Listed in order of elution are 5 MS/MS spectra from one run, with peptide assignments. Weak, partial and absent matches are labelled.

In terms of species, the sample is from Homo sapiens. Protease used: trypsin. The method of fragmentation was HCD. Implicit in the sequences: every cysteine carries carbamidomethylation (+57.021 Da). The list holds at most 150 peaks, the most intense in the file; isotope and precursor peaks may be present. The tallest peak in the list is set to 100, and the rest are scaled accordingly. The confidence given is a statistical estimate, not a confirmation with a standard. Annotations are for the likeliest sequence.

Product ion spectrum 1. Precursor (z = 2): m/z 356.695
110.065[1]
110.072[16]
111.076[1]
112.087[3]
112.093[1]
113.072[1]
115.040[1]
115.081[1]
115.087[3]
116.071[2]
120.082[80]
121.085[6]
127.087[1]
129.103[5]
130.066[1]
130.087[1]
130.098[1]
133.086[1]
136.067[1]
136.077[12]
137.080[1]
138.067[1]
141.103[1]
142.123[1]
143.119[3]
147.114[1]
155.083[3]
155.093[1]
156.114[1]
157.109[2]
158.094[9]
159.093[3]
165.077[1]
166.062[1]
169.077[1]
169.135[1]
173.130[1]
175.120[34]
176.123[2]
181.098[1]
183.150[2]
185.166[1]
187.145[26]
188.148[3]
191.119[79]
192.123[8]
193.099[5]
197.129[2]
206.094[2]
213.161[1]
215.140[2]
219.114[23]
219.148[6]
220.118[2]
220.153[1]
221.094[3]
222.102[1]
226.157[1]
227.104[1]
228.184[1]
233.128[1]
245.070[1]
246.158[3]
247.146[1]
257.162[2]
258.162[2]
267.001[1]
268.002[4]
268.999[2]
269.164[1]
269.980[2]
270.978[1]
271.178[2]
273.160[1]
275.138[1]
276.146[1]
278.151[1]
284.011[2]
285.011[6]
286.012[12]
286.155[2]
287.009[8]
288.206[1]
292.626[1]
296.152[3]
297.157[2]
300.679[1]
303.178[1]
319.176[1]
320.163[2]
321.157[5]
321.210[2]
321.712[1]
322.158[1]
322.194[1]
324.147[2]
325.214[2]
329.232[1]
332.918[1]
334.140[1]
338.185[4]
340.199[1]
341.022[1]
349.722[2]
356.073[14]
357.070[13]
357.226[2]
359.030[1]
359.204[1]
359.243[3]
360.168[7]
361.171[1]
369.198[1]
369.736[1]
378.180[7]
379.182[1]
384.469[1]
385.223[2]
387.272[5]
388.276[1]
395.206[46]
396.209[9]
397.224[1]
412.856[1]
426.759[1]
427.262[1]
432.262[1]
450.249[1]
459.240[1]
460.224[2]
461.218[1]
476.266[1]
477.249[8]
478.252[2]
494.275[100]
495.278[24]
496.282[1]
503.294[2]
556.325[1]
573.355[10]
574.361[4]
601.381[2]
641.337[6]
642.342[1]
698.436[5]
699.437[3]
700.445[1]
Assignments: 112.087 -> imm R-NH3, 120.082 -> imm F, 121.085 -> imm F 13C, 136.077 -> imm Y, 137.080 -> imm Y 13C, 157.109 -> y1-H2O, 158.094 -> y1-NH3, 175.120 -> y1, 176.123 -> y1 13C, 191.119 -> a2, 192.123 -> a2 13C, 193.099 -> internal GY-CO, 219.114 -> b2, 220.118 -> b2 13C, 221.094 -> internal GY, 247.146 -> internal FV, 320.163 -> internal VGY, 321.157 -> y2-NH3, 322.158 -> y2-NH3 13C, 338.185 -> y2, 378.180 -> y3-NH3, 379.182 -> y3-NH3 13C, 395.206 -> y3, 396.209 -> y3 13C, 476.266 -> y4-H2O, 477.249 -> y4-NH3, 478.252 -> y4-NH3 13C, 494.275 -> y4, 495.278 -> y4 13C, 496.282 -> y4 13C2
Top candidate: AFVGYR
Probability: 0.99
Other candidates: none found

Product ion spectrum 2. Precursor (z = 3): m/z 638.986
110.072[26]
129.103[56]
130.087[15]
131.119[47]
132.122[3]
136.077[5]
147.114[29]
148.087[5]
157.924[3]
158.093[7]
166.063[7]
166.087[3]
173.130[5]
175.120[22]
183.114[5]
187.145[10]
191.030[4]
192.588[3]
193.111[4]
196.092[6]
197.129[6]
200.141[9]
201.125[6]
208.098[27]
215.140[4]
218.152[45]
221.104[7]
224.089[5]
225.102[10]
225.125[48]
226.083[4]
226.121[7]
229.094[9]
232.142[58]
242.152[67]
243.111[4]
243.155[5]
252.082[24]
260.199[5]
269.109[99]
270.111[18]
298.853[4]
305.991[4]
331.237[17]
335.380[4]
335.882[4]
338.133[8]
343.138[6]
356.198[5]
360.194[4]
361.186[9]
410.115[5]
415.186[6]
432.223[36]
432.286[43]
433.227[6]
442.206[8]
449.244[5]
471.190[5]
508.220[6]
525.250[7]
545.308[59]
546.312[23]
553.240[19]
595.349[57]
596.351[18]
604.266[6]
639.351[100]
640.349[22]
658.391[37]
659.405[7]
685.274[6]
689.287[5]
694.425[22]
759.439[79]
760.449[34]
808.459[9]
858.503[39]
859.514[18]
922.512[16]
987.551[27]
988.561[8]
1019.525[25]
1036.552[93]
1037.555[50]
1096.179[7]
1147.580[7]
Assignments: 110.072 -> imm H, 158.093 -> y1-NH3, 175.120 -> y1, 208.098 -> y4-NH3^2, 232.142 -> y2, 269.109 -> b2, 270.111 -> b2 13C, 338.133 -> b3-H2O, 343.138 -> b6^2, 361.186 -> y3, 432.223 -> y4, 433.227 -> y4 13C, 545.308 -> y5, 546.312 -> y5 13C, 658.391 -> y6, 685.274 -> b6, 759.439 -> y7, 760.449 -> y7 13C, 858.503 -> y8, 859.514 -> y8 13C, 987.551 -> y9, 988.561 -> y9 13C
Top candidate: MHSNSQDKEVTILAEGR
Probability: 0.99
Other candidates: none found

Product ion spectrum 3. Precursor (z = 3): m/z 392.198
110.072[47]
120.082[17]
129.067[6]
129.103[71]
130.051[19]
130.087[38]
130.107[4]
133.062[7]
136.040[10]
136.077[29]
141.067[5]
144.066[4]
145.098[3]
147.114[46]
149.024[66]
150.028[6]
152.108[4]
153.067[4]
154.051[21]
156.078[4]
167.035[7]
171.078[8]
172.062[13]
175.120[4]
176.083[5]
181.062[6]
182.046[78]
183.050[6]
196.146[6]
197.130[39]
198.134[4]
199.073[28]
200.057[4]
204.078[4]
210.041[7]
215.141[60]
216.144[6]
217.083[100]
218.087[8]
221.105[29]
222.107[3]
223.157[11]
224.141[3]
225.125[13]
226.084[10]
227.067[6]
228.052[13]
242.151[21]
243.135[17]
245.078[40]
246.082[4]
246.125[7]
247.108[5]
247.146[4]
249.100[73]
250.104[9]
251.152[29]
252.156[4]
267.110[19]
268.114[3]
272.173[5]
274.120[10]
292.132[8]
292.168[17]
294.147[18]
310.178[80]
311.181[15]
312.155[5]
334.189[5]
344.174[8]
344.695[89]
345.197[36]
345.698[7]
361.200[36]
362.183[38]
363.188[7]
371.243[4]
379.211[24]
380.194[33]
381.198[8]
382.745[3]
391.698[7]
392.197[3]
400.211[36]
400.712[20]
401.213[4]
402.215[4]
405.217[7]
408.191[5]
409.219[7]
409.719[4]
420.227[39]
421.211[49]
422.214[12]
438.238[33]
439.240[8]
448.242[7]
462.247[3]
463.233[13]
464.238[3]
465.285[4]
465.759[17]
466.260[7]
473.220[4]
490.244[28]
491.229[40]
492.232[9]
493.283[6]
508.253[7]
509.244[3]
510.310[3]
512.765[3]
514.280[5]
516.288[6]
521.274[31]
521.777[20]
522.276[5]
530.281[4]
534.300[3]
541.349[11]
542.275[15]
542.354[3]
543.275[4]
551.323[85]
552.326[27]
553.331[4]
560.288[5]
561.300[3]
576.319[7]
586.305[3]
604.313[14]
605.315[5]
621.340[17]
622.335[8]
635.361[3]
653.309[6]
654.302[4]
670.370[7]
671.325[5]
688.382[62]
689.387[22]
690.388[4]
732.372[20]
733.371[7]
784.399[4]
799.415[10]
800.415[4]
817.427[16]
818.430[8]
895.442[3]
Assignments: 110.072 -> imm H, 129.103 -> y1-H2O, 130.087 -> y1-NH3, 130.107 -> y1-H2O 13C, 136.077 -> imm Y, 147.114 -> y1, 215.141 -> internal EL-CO, 216.144 -> internal EL-CO 13C, 217.083 -> a2, 218.087 -> a2 13C, 223.157 -> internal HL-CO, 225.125 -> internal EL-H2O, 227.067 -> b2-H2O, 228.052 -> b2-NH3, 242.151 -> internal LQ, 243.135 -> internal EL, 245.078 -> b2, 246.082 -> b2 13C, 249.100 -> internal EH-H2O, 250.104 -> internal EH-H2O 13C, 251.152 -> internal HL, 252.156 -> internal HL 13C, 267.110 -> internal EH, 268.114 -> internal EH 13C, 292.132 -> internal QY, 292.168 -> y2-H2O, 310.178 -> y2, 311.181 -> y2 13C, 344.695 -> y5^2, 345.197 -> y5^2 13C, 345.698 -> y5^2 13C2, 362.183 -> internal LEH-H2O, 363.188 -> internal LEH-H2O 13C, 379.211 -> internal HLQ, 380.194 -> internal LEH, 381.198 -> internal LEH 13C, 392.197 -> precursor^3, 400.211 -> y6-H2O^2, 400.712 -> y6-H2O^2 13C, 401.213 -> y6-H2O^2 13C2, 405.217 -> internal LQY, 409.219 -> y6^2, 409.719 -> y6^2 13C, 420.227 -> y3-H2O, 421.211 -> y3-NH3, 422.214 -> y3-NH3 13C, 438.238 -> y3, 439.240 -> y3 13C, 465.759 -> y7^2, 466.260 -> y7^2 13C, 493.283 -> internal LEHL, 508.253 -> internal EHLQ, 521.274 -> y8-H2O^2, 521.777 -> y8-H2O^2 13C, 522.276 -> y8-H2O^2 13C2, 530.281 -> y8^2, 534.300 -> y4-NH3, 542.275 -> internal HLQY, 543.275 -> internal HLQY 13C, 551.323 -> y4, 552.326 -> y4 13C, 553.331 -> y4 13C2, 688.382 -> y5, 689.387 -> y5 13C, 690.388 -> y5 13C2, 799.415 -> y6-H2O, 800.415 -> y6-H2O 13C, 817.427 -> y6, 818.430 -> y6 13C
Top candidate: N[+0.9840]ELEHLQYK
Probability: 0.99
Other candidates: none found

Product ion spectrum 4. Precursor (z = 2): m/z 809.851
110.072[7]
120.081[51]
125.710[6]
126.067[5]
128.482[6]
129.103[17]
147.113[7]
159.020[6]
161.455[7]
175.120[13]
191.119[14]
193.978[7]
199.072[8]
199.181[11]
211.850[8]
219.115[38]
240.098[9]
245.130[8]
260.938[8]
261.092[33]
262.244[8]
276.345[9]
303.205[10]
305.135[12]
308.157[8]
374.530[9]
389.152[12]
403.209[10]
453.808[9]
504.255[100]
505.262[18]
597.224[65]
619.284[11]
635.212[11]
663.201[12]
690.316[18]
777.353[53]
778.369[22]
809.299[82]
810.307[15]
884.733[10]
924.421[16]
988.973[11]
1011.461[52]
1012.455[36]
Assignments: 120.081 -> imm F, 175.120 -> y1, 191.119 -> a2, 219.115 -> b2, 261.092 -> internal ME, 403.209 -> y5, 504.255 -> y6, 505.262 -> y6 13C, 619.284 -> y7, 690.316 -> y8, 777.353 -> y9, 924.421 -> y10, 1011.461 -> y11
Top candidate: FAMEQ[+0.9840]SFSADTGGGGR
Probability: 0.70
Other candidates: FAMEQSFSADTGGGGR at M+1 (prob. 0.30)
Deamidation and a 13C precursor both add about 1 Da.

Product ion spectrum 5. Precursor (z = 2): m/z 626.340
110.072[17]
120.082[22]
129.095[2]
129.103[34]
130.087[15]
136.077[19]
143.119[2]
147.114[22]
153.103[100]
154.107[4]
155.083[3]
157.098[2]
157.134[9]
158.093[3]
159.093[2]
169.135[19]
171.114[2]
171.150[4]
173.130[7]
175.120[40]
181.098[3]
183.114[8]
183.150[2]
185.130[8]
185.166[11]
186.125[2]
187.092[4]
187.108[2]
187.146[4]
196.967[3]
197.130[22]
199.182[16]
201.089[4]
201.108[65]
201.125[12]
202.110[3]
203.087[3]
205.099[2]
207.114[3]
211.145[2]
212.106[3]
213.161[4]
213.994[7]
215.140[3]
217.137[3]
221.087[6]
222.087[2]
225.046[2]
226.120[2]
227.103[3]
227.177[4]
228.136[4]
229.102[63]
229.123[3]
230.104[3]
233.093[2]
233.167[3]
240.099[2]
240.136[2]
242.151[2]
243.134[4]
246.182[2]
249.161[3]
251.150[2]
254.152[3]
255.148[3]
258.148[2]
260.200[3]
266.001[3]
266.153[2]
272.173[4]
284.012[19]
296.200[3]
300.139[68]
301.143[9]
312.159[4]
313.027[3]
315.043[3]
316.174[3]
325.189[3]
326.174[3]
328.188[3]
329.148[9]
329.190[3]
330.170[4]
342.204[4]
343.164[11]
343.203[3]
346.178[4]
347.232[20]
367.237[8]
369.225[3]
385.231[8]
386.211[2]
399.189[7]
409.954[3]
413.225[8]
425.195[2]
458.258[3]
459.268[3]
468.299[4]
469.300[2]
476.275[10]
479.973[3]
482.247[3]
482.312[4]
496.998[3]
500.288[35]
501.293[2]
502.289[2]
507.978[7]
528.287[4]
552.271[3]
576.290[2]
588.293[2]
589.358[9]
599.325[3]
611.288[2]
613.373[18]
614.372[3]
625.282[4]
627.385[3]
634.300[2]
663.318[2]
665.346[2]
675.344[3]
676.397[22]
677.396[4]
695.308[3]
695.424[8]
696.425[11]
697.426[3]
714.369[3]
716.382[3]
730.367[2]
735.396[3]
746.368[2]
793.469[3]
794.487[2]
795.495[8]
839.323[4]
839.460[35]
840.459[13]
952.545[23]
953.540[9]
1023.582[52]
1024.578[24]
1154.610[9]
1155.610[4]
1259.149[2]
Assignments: 129.103 -> y1-H2O, 130.087 -> y1-NH3, 136.077 -> imm Y, 147.114 -> y1, 201.108 -> a2, 202.110 -> a2 13C, 229.102 -> b2, 230.104 -> b2 13C, 260.200 -> y2, 300.139 -> b3, 301.143 -> b3 13C, 312.159 -> internal SLE-H2O, 316.174 -> internal MAL, 330.170 -> internal SLE, 347.232 -> y3, 385.231 -> a4, 413.225 -> b4, 458.258 -> y4-H2O, 476.275 -> y4, 576.290 -> b5, 589.358 -> y5, 663.318 -> b6, 676.397 -> y6, 677.396 -> y6 13C, 839.460 -> y7, 840.459 -> y7 13C, 952.545 -> y8, 953.540 -> y8 13C, 1023.582 -> y9, 1024.578 -> y9 13C, 1154.610 -> y10, 1155.610 -> y10 13C
Top candidate: PMALYSLESIK
Probability: 0.99
Other candidates: none found